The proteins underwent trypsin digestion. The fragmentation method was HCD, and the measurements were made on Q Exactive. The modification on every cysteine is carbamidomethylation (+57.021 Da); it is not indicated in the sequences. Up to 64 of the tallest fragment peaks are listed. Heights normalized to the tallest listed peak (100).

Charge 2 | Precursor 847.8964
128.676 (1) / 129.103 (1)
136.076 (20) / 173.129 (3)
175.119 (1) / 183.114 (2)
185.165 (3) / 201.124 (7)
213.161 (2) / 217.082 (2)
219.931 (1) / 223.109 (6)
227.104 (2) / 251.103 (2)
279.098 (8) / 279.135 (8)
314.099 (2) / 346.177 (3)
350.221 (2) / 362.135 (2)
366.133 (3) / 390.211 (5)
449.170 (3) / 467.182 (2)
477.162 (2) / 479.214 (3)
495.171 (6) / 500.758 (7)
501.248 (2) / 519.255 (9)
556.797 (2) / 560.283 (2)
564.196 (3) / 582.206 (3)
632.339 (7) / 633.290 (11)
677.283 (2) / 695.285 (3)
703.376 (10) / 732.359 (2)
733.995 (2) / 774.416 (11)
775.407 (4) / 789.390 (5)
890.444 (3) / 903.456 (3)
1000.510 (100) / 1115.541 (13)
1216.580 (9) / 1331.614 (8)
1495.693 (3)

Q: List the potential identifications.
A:
#1 ISYDTDPEAALENTR, 99%

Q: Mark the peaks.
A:
136.076: imm(Y)
173.129: a2
175.119: y1
183.114: b2-18
201.124: b2
217.082: int DT
223.109: int SY-28
227.104: int PE
251.103: int SY
279.098: int YD
346.177: b3-18
366.133: int SYD
390.211: y3
467.182: int SYDT
479.214: b4
495.171: int YDTD
500.758: y9^2+
501.248: y4-18
519.255: y4
632.339: y5
677.283: b6-18
695.285: b6
703.376: y6
774.416: y7
903.456: y8
1000.510: y9
1115.541: y10
1216.580: y11
1331.614: y12

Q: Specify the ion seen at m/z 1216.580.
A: The identity of the m/z 1216.580 peak is y11: the last 11 residues (TDPEAALENTR), charge 1+.

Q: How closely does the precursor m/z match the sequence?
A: Computed m/z 847.8970, giving -0.7 ppm error.

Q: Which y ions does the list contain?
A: y1, y3, y4, y5, y6, y7, y8, y9, y10, y11 and y12.